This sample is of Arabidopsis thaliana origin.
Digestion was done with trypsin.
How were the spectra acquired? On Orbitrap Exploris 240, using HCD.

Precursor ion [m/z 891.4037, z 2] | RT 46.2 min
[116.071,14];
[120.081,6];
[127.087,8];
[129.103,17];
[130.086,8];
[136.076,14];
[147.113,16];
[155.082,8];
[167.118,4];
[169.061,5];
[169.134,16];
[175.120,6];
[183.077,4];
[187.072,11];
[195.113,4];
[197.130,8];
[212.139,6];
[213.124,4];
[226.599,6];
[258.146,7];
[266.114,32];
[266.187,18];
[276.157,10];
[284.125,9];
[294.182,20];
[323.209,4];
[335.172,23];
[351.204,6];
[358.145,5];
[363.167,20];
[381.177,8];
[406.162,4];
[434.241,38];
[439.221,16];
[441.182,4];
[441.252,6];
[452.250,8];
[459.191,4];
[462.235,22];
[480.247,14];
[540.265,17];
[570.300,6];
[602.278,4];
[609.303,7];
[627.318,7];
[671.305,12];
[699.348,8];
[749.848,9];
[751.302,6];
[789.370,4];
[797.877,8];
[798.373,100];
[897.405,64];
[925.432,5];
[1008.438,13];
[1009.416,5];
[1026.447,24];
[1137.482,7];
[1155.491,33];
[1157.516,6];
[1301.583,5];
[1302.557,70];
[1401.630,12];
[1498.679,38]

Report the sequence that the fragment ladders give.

The precursor's neutral mass is 1780.793 Da, given m/z 891.4037 and charge 2+.

With water plus a proton (19.018) as the starting point, the y ladder from the C-terminus reads:
y1 147.113: +128.095 = K
y2 276.157: +129.044 = E
y3 439.221: +163.064 = Y
y4 540.265: +101.044 = T
y5 671.305: +131.040 = M
y7 897.405: +226.100 = a gap that may be E + P (this step gives no order)
y8 1026.447: +129.042 = tentatively E
y9 1155.491: +129.044 = E
y10 1302.557: +147.066 = F
y11 1401.630: +99.073 = V
y12 1498.679: +97.049 = P
What remains between the final y ion and the whole peptide (MH+)? 283.12 = a gap that may be P + W (this step gives no order)

b series from the N-terminal end, starting value H+ (1.007):
b(n) 187.072: +186.065 = a gap that may be W, or A + D, or E + G (this step gives no order)
b(n) 284.125: +97.053 = P
b(n) 381.177: +97.052 = P
b(n) 480.247: +99.070 = V
b(n) 627.318: +147.071 = F

From these steps alone: [186.065]PPVFE[129.042][226.100]MTYEK.

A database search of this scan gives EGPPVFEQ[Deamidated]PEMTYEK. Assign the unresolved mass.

186.065: EG, 186.064 by calculation
129.042: Q[Deamidated], 129.043 by calculation
226.100: PE, 226.095 by calculation
Total: 1780.787 Da calculated, 1780.793 Da from the precursor.

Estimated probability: 0.99
Peak labels:
  120.081 imm F
  127.087 internal-GP-CO
  129.103 y1-H2O
  130.086 y1-NH3
  136.076 imm Y
  147.113 y1
  155.082 internal-GP
  167.118 internal-PP-CO
  169.061 b2-H2O
  169.134 internal-PV-CO
  187.072 b2
  195.113 internal-PP
  197.130 internal-PV
  258.146 y2-H2O
  266.114 b3-H2O
  276.157 y2
  284.125 b3
  294.182 internal-PPV
  351.204 internal-GPPV
  358.145 internal-PEM
  363.167 b4-H2O
  381.177 b4
  406.162 internal-FEQ[Deamidated]
  439.221 y3
  441.252 internal-PPVF
  452.250 a5
  459.191 internal-PEMT
  462.235 b5-H2O
  480.247 b5
  540.265 y4
  609.303 b6-H2O
  627.318 b6
  671.305 y5
  749.848 y12^2
  751.302 internal-PEMTYE
  789.370 y13-H2O^2
  798.373 y13^2
  897.405 y7
  1008.438 y8-H2O
  1009.416 y8-NH3
  1026.447 y8
  1137.482 y9-H2O
  1155.491 y9
  1302.557 y10
  1401.630 y11
  1498.679 y12